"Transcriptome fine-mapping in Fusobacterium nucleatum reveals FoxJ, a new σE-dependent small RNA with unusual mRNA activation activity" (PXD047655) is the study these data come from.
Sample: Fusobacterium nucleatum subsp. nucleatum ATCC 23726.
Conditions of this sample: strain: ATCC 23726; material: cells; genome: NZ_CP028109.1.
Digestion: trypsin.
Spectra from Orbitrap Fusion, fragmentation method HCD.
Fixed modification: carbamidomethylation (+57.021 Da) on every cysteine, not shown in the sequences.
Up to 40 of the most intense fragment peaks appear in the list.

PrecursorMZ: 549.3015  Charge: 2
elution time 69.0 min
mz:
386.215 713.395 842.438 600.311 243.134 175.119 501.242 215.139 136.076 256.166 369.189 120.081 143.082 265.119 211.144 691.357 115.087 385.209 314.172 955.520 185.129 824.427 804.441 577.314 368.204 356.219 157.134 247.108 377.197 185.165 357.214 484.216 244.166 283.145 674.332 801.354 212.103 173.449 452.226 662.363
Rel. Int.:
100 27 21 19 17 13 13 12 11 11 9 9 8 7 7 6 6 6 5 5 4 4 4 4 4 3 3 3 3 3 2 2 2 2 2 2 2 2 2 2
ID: AALELVDPNR (near certain, 99%)
Modified residues: none; Elemental formula: C47H80N14O16; Theoretical neutral mass: 1096.5877 Da; Precursor mass error: +0.7 ppm; Bond coverage: 7 of 9; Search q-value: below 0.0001
Fragment ions:
ion	m/z
y3	386.215
y6	713.395
y7	842.438
y5	600.311
int LE	243.134
y1	175.119
y4	501.242
int LE-CO	215.139
b3	256.166
y3-NH3	369.189
b2	143.082
a2	115.087
b4	385.209
int ALE	314.172
y8	955.520
int AL	185.129
y7-H2O	824.427
y3-H2O	368.204
int LEL	356.219
int AL-CO	157.134
a4	357.214
y4-NH3	484.216
int PN	212.103
Probable co-eluting peptide: EYLNSIAMR/2 at m/z 548.78, with y3 377.197, y5 577.314, y6 691.357, y7 804.441